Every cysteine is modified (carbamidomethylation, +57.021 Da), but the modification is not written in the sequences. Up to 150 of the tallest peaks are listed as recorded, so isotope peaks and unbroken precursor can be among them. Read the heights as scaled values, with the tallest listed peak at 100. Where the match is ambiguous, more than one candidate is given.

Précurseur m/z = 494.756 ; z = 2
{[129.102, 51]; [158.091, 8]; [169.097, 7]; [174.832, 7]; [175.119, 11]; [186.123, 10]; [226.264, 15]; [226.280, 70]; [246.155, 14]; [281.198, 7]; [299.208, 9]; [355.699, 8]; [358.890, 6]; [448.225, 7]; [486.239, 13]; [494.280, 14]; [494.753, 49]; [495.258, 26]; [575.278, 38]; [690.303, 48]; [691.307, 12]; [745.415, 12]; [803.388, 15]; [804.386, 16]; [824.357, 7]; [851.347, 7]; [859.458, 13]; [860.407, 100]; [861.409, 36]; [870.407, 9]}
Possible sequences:
1) KGIDAEEAR | 0.99
Mods: none | Chemical formula: C40H69N13O16 | Calculated monoisotopic mass: 987.4985 Da | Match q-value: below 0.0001 | Protein's organism: Chlamydomonas reinhardtii | Measured neutral mass: 987.497 Da | Residues whose order the peaks leave open: A5-E7
Fragment matches: 158.091 y1-NH3, 169.097 b2-NH3, 175.119 y1, 186.123 b2, 246.155 y2, 281.198 b3-H2O, 299.208 b3, 486.239 p-NH3^2, 494.753 p^2, 495.258 p^2 iso1, 575.278 y5, 690.303 y6, 691.307 y6 iso1, 803.388 y7, 860.407 y8, 861.409 y8 iso1

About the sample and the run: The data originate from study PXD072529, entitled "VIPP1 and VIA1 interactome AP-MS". Species in the dataset: Synechocystis sp. PCC 6803 and Chlamydomonas reinhardtii. The sample: extract: co-immunoprecipitation eluate, in-gel trypsin digest. Enzyme used for proteolysis: trypsin. Fragmented using HCD.